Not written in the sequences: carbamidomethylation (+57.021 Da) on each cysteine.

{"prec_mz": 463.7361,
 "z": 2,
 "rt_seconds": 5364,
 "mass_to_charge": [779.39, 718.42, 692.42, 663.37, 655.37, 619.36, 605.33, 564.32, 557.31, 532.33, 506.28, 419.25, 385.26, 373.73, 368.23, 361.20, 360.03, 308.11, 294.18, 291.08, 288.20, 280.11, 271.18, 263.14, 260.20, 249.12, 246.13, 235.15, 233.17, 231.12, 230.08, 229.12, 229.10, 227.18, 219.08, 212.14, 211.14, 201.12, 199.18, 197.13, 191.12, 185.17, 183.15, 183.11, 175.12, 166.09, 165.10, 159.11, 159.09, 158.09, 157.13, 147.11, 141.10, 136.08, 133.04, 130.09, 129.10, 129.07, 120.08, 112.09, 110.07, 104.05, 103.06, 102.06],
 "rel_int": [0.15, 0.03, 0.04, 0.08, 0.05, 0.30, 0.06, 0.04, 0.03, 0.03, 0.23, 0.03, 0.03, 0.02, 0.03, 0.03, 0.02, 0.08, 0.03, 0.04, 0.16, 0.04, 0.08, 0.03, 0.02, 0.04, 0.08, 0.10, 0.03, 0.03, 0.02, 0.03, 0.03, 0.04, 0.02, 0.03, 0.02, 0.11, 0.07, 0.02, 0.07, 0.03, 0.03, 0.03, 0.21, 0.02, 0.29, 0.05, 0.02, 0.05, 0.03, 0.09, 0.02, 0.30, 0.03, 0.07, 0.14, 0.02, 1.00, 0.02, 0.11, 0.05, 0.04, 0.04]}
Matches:
* FCISMLR, probability 99%
Mods: only the fixed ones; Calculated monoisotopic mass: 925.4514 Da; Share of listed intensity explained: 51%; From protein: Sla2p (SLA2, A0A1D8PRF5); Organism: Candida albicans; Observed mass: 925.458 Da
Peak annotations: imm. F at 120.08; y(5) at 619.36; y(4) at 506.28; y(1) at 175.12; y(2) at 288.20; y(6) at 779.39; int. IS at 201.12; b(2) at 308.11; y(2)-NH3 at 271.18; y(1)-NH3 at 158.09; imm. M at 104.05; a(2) at 280.11; y(3) at 419.25; imm. C(cam) at 133.04; int. IS-H2O at 183.11; imm. R-NH3 at 112.09; int. SM at 219.08

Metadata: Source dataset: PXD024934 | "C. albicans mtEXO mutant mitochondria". Sample: Candida albicans. The study examines how loss of the main mitochondrial RNA-degrading complex (mtEXO) changes the mitochondrial proteome of Candida albicans. Proteins from mitochondria isolated from mutant and control strains were compared by LC-MS/MS. Recorded for this sample: material: isolated mitochondria; extract: FASP trypsin digest. For digestion, trypsin was used. The spectra come from LTQ Orbitrap Elite, and fragmentation was by HCD.